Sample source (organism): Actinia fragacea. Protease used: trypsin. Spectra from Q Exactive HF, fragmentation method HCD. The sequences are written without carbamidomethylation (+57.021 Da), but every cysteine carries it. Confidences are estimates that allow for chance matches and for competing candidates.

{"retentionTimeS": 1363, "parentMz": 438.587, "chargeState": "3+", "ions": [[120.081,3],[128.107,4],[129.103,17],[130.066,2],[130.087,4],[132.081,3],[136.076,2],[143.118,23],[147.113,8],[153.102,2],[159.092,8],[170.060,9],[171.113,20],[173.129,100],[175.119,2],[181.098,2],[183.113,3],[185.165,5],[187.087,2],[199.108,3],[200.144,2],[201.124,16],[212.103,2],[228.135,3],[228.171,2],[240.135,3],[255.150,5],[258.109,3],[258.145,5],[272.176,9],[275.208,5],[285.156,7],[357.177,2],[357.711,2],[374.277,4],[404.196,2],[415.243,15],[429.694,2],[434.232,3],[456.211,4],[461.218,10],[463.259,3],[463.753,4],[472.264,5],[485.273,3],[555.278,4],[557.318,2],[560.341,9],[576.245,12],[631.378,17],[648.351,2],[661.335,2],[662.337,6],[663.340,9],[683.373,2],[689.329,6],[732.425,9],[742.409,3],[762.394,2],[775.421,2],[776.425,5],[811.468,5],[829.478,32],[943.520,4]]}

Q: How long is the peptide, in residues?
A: Residues: 13.

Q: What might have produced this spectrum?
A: SLGLNPTAGEVKK, 99%

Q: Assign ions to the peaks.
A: 147.113 y1; 275.208 y2; 374.277 y3; 560.341 y5; 631.378 y6; 732.425 y7; 829.478 y8; 415.243 y8²⁺; 943.520 y9; 472.264 y9²⁺; 557.318 y11²⁺; 201.124 b2; 258.145 b3; 485.273 b5; 683.373 b7; 129.103 y1-H2O; 130.087 y1-NH3; 357.711 y7-H2O²⁺; 811.468 y8-H2O; 463.259 y9-H2O²⁺; 463.753 y9-NH3²⁺; 183.113 b2-H2O; 240.135 b3-H2O; 173.129 a2; 143.118 LG-CO internal; 171.113 LG internal; 181.098 PT-H2O internal; 199.108 PT internal; 212.103 NP internal; 228.135 LN internal; 228.171 VK internal; 258.109 AGE internal; 285.156 GLN internal; 357.177 AGEV internal; 456.211 PTAGE internal; 555.278 PTAGEV internal
Another precursor seems to contribute: WIDGPCK, 2+, precursor 438.21. Ions: 404.196 y3; 461.218 y4; 576.245 y5; 689.329 y6